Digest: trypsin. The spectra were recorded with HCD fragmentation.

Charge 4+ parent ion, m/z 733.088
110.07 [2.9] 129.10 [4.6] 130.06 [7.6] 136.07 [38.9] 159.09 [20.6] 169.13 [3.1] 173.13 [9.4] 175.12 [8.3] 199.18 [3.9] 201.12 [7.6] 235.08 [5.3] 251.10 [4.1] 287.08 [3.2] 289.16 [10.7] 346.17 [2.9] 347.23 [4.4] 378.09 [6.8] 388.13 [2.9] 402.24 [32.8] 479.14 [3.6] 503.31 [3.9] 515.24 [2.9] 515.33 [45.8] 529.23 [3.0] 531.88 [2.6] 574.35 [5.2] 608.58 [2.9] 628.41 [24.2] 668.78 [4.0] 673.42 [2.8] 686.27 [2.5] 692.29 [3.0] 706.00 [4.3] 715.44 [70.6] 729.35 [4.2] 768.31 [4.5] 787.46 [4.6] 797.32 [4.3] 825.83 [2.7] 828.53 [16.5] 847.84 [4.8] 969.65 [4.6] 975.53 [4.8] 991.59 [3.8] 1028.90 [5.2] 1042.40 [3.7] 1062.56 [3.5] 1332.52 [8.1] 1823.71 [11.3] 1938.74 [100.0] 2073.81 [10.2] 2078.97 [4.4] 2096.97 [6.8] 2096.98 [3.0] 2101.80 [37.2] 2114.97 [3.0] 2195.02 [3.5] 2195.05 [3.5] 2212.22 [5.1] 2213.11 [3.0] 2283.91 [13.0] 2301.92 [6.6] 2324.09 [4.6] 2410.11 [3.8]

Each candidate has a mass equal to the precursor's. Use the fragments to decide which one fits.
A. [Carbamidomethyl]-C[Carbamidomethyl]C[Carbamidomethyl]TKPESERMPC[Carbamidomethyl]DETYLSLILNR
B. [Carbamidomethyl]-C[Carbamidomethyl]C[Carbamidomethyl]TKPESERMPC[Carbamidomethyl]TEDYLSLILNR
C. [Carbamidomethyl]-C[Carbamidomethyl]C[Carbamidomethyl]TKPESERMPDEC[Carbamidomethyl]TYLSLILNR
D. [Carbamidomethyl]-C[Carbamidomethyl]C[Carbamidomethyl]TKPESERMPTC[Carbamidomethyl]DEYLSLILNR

It's B: [Carbamidomethyl]-C[Carbamidomethyl]C[Carbamidomethyl]TKPESERMPC[Carbamidomethyl]TEDYLSLILNR. Matched b and y ions: 17 for A, 19 for B, 15 for C and 16 for D.

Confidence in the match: fairly high
Fragment ions: 136.07 = imm. Y, 173.13 = internal LS-CO, 175.12 = y1, 201.12 = internal LS, 289.16 = y2, 378.09 = b2, 402.24 = y3, 479.14 = b3, 515.33 = y4, 531.88 = b12³⁺, 608.58 = b14³⁺, 628.41 = y5, 668.78 = b10²⁺, 686.27 = b5-H2O, 715.44 = y6, 797.32 = b12²⁺, 828.53 = y7, 847.84 = b13²⁺, 991.59 = y8, 1042.40 = b16-H2O²⁺, 1823.71 = b14, 1938.74 = b15, 2073.81 = a16, 2078.97 = y17-H2O, 2101.80 = b16, 2283.91 = b18-H2O, 2301.92 = b18